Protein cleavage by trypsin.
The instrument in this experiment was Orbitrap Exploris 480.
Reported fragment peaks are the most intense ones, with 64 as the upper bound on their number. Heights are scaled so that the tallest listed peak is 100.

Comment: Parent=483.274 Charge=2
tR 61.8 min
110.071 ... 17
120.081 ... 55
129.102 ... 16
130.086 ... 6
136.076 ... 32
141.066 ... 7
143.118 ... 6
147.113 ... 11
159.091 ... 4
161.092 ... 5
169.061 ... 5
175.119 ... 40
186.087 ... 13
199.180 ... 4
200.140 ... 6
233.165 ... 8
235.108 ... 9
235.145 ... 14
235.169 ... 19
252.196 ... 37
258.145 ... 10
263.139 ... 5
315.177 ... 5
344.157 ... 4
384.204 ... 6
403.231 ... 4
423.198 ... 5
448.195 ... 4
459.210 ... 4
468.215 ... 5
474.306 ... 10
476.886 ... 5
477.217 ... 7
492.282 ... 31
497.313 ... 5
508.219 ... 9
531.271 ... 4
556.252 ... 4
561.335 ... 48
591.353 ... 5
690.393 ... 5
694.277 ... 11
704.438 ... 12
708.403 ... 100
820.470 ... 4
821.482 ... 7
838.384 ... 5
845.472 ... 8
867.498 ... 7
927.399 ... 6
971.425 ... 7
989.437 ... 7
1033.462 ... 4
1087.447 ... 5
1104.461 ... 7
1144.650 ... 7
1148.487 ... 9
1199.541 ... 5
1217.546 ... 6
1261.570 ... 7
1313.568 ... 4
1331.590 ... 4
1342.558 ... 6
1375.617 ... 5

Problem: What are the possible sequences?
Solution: SGIFSSVLR, probability 0.99

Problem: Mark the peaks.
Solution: y1 175.119; y4 474.306; y5 561.335; y6 708.403; y7 821.482; b3 258.145; y6-H2O 690.393; immonium F 120.081
Apparently also in the isolation window: VYLVPFTK (2+), giving y1 147.113; b2 263.139; y4 492.282; y5 591.353; y6 704.438; y7 867.498